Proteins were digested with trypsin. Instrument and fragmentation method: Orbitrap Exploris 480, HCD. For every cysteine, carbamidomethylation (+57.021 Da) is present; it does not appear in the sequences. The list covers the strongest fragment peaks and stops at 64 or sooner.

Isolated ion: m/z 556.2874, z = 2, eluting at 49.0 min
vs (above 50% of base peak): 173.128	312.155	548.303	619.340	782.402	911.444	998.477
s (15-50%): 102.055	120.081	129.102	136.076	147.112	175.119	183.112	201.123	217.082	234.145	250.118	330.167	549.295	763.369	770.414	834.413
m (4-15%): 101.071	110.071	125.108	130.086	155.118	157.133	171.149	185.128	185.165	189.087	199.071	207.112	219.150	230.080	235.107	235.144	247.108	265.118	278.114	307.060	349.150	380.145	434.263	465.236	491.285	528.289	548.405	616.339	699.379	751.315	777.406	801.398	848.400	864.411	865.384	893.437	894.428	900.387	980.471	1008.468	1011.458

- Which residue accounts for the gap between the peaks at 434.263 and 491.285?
  That is a gap of 57.022, so it matches glycine (G) (residue mass 57.021).

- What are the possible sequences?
  LSEYAGGSLSK
Assignment confidence: 99%
Runners-up: nothing close

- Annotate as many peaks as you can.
  147.112 y1; 234.145 y2; 434.263 y4; 491.285 y5; 548.303 y6; 619.340 y7; 782.402 y8; 911.444 y9; 998.477 y10; 201.123 b2; 330.167 b3; 129.102 y1-H2O; 130.086 y1-NH3; 893.437 y9-H2O; 894.428 y9-NH3; 980.471 y10-H2O; 183.112 b2-H2O; 312.155 b3-H2O; 173.128 a2; 189.087 internal SE-CO; 199.071 internal SE-H2O; 207.112 internal YA-CO; 217.082 internal SE; 235.107 internal YA; 349.150 internal YAGG; 380.145 internal SEY; 102.055 imm E; 136.076 imm Y